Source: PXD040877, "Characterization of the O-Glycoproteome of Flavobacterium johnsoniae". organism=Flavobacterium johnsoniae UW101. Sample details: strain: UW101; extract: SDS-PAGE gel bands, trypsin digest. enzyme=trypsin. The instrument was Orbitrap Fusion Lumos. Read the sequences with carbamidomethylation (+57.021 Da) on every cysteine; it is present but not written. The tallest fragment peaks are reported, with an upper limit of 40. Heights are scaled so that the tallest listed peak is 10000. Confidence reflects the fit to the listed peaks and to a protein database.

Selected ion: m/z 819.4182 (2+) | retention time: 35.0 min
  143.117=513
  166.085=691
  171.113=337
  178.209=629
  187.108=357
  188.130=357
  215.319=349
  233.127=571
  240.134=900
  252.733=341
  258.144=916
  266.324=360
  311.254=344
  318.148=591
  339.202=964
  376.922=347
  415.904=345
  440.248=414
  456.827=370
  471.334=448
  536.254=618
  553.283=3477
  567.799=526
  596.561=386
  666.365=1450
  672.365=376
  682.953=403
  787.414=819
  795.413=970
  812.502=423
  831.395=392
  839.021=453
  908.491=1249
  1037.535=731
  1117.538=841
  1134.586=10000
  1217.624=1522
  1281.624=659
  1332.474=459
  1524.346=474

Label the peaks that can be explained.
553.283,y5
666.365,y6
795.413,y7
908.491,y8
1037.535,y9
1134.586,y10
567.799,y10^2
1281.624,y11
171.113,b2
258.144,b3
536.254,y5-NH3
1217.624,y11-CH4SO
240.134,b3-H2O
339.202,b4-H2O
440.248,b5-CH4SO
143.117,a2
787.414,precursor-CH4SO^2
187.108,internal SV

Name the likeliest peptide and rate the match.
GISVM(ox)PEIEIPGHSR
Conf.: secure

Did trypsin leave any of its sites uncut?
No, none.

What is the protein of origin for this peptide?
beta-N-acetylhexosaminidase (Fjoh_4808, A5FAG5), residues 249 to 263.

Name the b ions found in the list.
b2 and b3.

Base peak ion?
At m/z 1134.586: y10, corresponding to the last 10 residues (PEIEIPGHSR), charge 1+.